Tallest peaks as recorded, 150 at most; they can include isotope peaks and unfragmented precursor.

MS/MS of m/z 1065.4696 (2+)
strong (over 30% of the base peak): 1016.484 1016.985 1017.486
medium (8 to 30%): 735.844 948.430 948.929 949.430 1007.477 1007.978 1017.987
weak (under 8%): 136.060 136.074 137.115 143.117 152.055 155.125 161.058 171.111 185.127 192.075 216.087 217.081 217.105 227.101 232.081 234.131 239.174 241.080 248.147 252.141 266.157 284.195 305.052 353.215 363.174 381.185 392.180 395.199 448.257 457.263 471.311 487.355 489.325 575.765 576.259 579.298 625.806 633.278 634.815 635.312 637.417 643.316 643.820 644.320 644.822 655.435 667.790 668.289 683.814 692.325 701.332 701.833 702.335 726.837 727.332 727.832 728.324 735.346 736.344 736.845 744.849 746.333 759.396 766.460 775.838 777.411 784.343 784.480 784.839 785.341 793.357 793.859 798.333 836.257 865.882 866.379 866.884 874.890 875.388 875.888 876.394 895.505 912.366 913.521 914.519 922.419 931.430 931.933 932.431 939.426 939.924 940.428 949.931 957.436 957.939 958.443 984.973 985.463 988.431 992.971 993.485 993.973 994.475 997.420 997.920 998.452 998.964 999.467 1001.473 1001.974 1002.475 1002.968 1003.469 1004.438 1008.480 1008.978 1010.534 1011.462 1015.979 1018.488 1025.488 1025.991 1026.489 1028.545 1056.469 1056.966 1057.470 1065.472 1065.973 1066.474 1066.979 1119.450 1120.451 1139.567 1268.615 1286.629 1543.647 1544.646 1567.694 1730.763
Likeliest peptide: GLLYDS[Phospho]DEEDEER[Label:13C(6)15N(4)]PAR[Label:13C(6)15N(4)]K[Label:13C(6)15N(2)], confident, 99%
Molecular formula: C66[13C]18H133N14[15N]10O37P
Calculated monoisotopic mass: 2128.9308 Da
Backbone bonds with an ion: 12 of 16
Source protein: DNA replication licensing factor MCM2 (MCM2, P49736)
Protein positions: 134-150
Organism: Homo sapiens
Residues the ladder does not order: G1-L2, Y4-D5, P14-R16
Fragment matches:
136.074  immonium Y
137.115  y1-H2O
143.117  a2
155.125  y1
171.111  b2
284.195  b3
392.180  int LYD
471.311  y4-H2O
489.325  y4
579.298  y9++
634.815  y10-H2O++
635.312  y10-H2O++ isotope
643.820  y10++
644.320  y10++ isotope
644.822  y10++ 2nd isotope
655.435  y5
692.325  y11-H2O++
701.332  y11++
701.833  y11++ isotope
702.335  y11++ 2nd isotope
735.844  y12-H3PO4++
736.344  y12-H3PO4++ isotope
736.845  y12-H3PO4++ 2nd isotope
746.333  b7-H3PO4
766.460  y6-H2O
784.480  y6
784.839  y12++
785.341  y12++ isotope
793.357  y13-H3PO4++
793.859  y13-H3PO4++ isotope
874.890  y14-H3PO4++
875.388  y14-H3PO4++ isotope
875.888  y14-H3PO4++ 2nd isotope
876.394  y14-H3PO4++ 3rd isotope
895.505  y7-H2O
913.521  y7
914.519  y7 isotope
931.430  y15-H3PO4++
931.933  y15-H3PO4++ isotope
932.431  y15-H3PO4++ 2nd isotope
939.426  b16-H3PO4++
939.924  b16-H3PO4++ isotope
940.428  b16-H3PO4++ 2nd isotope
1010.534  y8-H2O
1016.484  precursor-H3PO4++
1016.985  precursor-H3PO4++ isotope
1017.486  precursor-H3PO4++ 2nd isotope
1017.987  precursor-H3PO4++ 3rd isotope
1028.545  y8
1056.469  precursor-H2O++
1056.966  precursor-H2O++ isotope
1057.470  precursor-H2O++ 2nd isotope
1065.472  precursor++
1065.973  precursor++ isotope
1066.474  precursor++ 2nd isotope
1066.979  precursor++ 3rd isotope
1119.450  b10-H3PO4
1120.451  b10-H3PO4 isotope
1268.615  y10-H2O
1286.629  y10
1543.647  b13-H3PO4
1544.646  b13-H3PO4 isotope

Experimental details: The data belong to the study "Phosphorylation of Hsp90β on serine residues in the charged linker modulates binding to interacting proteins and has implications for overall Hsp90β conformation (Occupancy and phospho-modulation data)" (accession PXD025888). Sample from Homo sapiens. The mass spectrometer used for acquisition was Orbitrap Fusion.